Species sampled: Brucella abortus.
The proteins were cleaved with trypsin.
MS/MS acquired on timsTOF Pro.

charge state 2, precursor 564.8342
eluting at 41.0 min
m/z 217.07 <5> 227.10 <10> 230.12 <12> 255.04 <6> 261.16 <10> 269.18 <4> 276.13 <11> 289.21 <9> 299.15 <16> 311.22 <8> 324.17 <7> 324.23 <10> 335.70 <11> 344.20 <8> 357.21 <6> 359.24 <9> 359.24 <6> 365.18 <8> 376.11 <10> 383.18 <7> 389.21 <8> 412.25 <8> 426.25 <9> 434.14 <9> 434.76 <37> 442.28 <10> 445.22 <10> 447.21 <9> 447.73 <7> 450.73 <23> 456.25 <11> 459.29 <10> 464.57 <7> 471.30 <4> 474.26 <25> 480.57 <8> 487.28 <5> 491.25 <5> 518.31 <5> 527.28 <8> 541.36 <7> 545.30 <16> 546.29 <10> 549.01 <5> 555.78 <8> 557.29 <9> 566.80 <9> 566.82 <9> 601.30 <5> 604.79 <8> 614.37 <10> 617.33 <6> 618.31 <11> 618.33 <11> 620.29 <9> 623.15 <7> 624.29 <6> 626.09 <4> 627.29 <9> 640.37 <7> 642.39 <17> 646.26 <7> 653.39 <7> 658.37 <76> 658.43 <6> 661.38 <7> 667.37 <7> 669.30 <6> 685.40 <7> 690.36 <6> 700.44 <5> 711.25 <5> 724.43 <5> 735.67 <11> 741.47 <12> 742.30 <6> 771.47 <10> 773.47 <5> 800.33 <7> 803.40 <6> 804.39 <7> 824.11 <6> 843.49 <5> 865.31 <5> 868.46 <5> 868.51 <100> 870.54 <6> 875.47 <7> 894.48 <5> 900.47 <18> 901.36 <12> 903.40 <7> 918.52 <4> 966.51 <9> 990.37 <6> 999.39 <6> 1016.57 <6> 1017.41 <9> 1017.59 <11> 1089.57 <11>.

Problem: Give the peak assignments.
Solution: 868.51 is y8 | 658.37 is y6 | 434.76 is y8^2 | 474.26 is y4 | 545.30 is y5 | 456.25 is y4-H2O | 324.23 is internal PIL | 771.47 is y7 | 261.16 is b2 | 426.25 is y8-NH3^2 | 527.28 is y5-H2O | 640.37 is y6-H2O | 471.30 is b4

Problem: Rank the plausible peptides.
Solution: LFPILAPETK (prob. 0.99)

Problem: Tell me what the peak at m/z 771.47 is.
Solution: m/z 771.47 is due to y7, that is, the last 7 residues (ILAPETK), charge 1+.

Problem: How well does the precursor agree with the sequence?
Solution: m/z (calc) = 564.8368; error = -4.6 ppm.